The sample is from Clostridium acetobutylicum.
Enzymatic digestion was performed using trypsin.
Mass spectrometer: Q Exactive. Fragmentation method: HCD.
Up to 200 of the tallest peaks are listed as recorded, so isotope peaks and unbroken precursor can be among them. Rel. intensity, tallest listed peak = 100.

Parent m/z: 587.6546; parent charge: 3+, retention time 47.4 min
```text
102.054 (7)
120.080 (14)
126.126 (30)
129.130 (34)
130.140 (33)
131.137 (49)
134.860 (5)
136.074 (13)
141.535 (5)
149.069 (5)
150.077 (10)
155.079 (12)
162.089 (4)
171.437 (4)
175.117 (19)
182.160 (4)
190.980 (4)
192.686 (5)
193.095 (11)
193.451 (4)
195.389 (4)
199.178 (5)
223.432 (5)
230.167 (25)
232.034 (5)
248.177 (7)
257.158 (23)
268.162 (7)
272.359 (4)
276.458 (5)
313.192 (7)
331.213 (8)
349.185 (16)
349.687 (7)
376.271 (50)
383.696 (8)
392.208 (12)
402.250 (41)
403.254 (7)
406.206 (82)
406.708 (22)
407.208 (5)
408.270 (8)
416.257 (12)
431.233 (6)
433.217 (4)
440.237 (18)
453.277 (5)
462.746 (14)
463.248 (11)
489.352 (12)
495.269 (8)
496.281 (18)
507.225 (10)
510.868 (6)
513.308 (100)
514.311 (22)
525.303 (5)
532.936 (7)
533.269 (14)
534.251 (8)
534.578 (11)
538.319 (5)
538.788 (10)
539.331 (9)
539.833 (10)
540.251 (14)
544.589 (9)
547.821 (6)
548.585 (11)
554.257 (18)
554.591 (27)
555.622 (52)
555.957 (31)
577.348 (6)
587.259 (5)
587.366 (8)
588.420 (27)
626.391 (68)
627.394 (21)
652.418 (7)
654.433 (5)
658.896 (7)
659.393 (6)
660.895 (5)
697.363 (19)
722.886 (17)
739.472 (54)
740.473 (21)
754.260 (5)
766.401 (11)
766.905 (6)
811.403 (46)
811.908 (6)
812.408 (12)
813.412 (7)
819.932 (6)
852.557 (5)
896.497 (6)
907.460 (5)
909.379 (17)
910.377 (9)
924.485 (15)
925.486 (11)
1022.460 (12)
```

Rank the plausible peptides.
[TMT6plex]-TAPT[Phospho]DNLILPGIAR - 0.99

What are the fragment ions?
y5	513.308
y6	626.391
y7	739.472
tag reporter	131.137
b6-H3PO4	811.403
b2	402.250
tag reporter	129.130
tag reporter	130.140
tag reporter	126.126
whole tag	230.167
y5 2+	257.158
y5 isotope	514.311
y7 isotope	740.473
y6 isotope	627.394
b5-H3PO4	697.363
y1	175.117
y5-NH3	496.281
b6	909.379
b7-H3PO4	924.485
b6-H3PO4 isotope	812.408
y4	416.257
b7	1022.460
b7-H3PO4 isotope	925.486
b6 isotope	910.377
b1	331.213
int. LPG	268.162
b2 isotope	403.254
b6-H3PO4 2nd isotope	813.412
y8	852.557

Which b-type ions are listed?
b1, b2, b6 and b7.